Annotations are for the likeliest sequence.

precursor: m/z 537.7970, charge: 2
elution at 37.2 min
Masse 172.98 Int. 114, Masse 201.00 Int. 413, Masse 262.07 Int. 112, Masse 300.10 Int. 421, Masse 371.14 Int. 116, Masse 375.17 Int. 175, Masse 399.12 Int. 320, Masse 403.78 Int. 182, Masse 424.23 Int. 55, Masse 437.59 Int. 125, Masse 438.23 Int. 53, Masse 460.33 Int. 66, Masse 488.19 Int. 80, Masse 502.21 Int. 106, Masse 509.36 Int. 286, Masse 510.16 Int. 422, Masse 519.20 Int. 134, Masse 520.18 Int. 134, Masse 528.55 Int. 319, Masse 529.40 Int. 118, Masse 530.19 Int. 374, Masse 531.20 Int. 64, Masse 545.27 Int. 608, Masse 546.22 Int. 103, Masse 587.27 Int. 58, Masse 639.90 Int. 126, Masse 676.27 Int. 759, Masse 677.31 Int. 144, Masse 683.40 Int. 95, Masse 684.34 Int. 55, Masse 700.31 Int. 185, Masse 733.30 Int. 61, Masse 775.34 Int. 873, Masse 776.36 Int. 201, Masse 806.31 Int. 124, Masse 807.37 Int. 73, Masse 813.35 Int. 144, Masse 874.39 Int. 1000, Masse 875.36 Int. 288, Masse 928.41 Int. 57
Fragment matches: 874.39 y8 | 775.34 y7 | 676.27 y6 | 545.27 y5 | 300.10 b3 | 201.00 b2 | 530.19 b5 | 399.12 b4 | 528.55 precursor-H2O 2+ | 875.36 y8 13C | 776.36 y7 13C | 700.31 b7 | 375.17 y3 | 813.35 b8 | 677.31 y6 13C | 437.59 y8 2+ | 371.14 a4 | 172.98 a2 | 262.07 y2 | 502.21 y9 2+ or a5 | 546.22 y5 13C | 488.19 y4 | 531.20 b5 13C | 587.27 b6 | 928.41 b9
Assignment: AEVVMGIIDK
ID confidence: 0.99
Close rivals: none found
Molecular formula: C47H83N11O15S
Monoisotopic mass: 1073.5791 Da
Intensity explained: 78%
Stretches of unproven order: A1-E2

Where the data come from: Sample details: run type: standard; material: synthetic tryptic peptide pool. Fragmentation by CID; spectra measured on Orbitrap Fusion ETD. MS2 resolution: low (0.5 m/z tolerance). These are synthetic peptides, not a digest.